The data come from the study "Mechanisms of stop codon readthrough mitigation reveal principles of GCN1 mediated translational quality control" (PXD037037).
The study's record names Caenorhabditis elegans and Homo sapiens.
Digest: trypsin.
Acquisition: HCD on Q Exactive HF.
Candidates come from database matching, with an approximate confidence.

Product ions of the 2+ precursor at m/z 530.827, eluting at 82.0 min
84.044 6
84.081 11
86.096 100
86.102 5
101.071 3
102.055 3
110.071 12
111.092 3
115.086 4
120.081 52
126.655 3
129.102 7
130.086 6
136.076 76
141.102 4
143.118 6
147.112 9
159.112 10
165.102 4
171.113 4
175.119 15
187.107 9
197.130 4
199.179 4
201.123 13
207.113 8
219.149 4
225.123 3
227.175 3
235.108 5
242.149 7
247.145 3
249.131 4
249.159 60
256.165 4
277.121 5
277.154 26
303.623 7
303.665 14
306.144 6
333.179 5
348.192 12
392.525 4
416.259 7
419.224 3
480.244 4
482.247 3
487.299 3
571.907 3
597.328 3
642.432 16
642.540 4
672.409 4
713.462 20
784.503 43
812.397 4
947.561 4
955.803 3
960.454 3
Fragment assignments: y1+ +R at 175.119, y3+ +QL at 416.259, y5+ +II at 642.432, y6+ +A at 713.462, y7+ +A at 784.503, y8+ +Y at 947.561, b2+ +LY at 277.154, b3+ +A at 348.192, b4+ +A at 419.224, a2+ at 249.159, internal II-CO at 199.179, internal YA-CO at 207.113, internal II at 227.175, internal YA at 235.108, internal IQ at 242.149, internal AAI at 256.165, internal YAA at 306.144, imm Q-NH3 at 84.044, imm L/I at 86.096, imm Q at 101.071, imm Y at 136.076
Candidate sequences:
* LYAAIIQLR 99%
Mods: none | Theoretical neutral mass: 1059.6441 Da | Share of listed intensity explained: 63% | Species: Homo sapiens | Residues whose order the peaks leave open: Q7-L8